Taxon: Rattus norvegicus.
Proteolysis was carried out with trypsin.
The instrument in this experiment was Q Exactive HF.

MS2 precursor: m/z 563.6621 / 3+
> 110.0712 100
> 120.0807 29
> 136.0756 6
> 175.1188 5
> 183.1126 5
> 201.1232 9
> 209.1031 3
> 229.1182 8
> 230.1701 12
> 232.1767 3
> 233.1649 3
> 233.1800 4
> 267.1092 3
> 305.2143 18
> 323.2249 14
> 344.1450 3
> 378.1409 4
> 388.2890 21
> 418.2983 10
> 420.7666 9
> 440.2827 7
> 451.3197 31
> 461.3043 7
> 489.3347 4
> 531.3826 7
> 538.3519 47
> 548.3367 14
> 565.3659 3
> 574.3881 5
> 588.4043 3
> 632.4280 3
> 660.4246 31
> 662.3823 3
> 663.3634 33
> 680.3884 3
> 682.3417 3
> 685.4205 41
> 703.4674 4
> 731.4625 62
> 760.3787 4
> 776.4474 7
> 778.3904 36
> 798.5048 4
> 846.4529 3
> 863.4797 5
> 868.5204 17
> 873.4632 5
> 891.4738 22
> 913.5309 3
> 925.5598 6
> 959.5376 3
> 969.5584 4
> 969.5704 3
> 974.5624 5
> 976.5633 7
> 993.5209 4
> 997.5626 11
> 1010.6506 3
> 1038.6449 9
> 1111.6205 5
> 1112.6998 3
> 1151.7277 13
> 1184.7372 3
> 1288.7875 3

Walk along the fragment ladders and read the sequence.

The neutral mass of the precursor (m/z 563.6621, 3+) is 1687.964 Da.

y series, reading in from the C-terminus, initial value water plus a proton (19.018):
y1 451.3197: +432.3019 = K(+304.21)
y2 538.3519: +87.0322 = S
y3 685.4205: +147.0686 = F
y4 798.5048: +113.0843 = L/I
y5 913.5309: +115.0261 = D
From the last y ion to the whole peptide (MH+): 775.44 = residues left unassigned

b series, read from the N-terminus, beginning at a proton (1.007):
b2 229.1182: +228.1109 = a gap (could be D + L/I, or E + V, or M + P, in either order)
b3 344.1450: +115.0268 = D
b4 776.4474: +432.3024 = K(+304.21)
b5 891.4738: +115.0264 = D

These steps get as far as [228.1109 Da]DK[+304.2071]DLFSK[+304.2071], leaving the gaps open. L stands for leucine or isoleucine, which have the same mass.

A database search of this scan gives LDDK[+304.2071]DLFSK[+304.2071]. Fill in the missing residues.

228.1109 Da is LD, whose residues add up to 228.111.
Peptide mass: 1687.964 Da (calculated).

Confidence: 99%
Identified fragments:
- 120.0807: F immonium
- 201.1232: a2
- 229.1182: b2
- 305.2143: whole tag
- 344.1450: b3
- 451.3197: y1
- 538.3519: y2
- 663.3634: int. DDK[+304.2071]
- 685.4205: y3
- 776.4474: b4
- 778.3904: int. DDK[+304.2071]D
- 798.5048: y4
- 863.4797: a5
- 873.4632: b5-H2O
- 891.4738: b5
- 913.5309: y5